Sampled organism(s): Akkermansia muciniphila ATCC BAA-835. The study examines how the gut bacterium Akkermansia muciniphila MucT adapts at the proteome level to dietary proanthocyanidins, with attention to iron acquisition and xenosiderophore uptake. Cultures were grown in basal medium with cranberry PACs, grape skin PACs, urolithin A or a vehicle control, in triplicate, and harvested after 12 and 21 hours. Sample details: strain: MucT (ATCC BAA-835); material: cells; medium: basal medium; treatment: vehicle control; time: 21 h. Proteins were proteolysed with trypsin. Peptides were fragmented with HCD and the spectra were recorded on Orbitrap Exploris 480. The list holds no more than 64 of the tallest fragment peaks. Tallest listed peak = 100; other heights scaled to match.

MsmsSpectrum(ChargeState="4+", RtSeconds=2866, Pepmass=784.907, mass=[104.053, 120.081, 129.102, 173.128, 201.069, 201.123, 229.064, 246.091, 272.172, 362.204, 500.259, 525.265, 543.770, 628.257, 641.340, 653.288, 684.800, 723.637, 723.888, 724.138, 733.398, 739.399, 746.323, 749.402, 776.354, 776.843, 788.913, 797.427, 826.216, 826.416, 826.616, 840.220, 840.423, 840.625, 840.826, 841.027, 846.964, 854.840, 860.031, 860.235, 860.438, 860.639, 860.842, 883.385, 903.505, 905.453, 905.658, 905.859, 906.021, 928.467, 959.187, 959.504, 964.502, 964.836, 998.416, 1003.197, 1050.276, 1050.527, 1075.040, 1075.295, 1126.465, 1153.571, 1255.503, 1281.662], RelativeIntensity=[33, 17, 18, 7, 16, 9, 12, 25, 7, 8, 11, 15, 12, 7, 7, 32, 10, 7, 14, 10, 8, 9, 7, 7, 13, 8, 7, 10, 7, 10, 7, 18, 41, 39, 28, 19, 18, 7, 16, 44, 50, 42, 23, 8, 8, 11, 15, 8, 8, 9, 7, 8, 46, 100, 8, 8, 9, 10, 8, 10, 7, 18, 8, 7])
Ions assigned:
imm. M 104.05
imm. F 120.08
y1-18 129.10
b2-17 229.06
b2 246.09
y4 362.20
y5 525.27
y12^2+ 641.34
y27^4+ 723.64
y27^4+ isotope 723.89
y27^4+ 2nd isotope 724.14
y14^2+ 733.40
y7 739.40
y15-17^2+ 788.91
y15^2+ 797.43
y16^2+ 846.96
y17^2+ 903.51
b17^2+ 928.47
y27^3+ 964.50
y27^3+ isotope 964.84
y11 1153.57
y12 1281.66
Match: MNPNDGRVVSNFIVQALKGEDITIYGTGK (90%)
Intensity explained: 39%
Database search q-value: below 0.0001
Protein's organism: Akkermansia muciniphila
Measured neutral mass: 3135.599 Da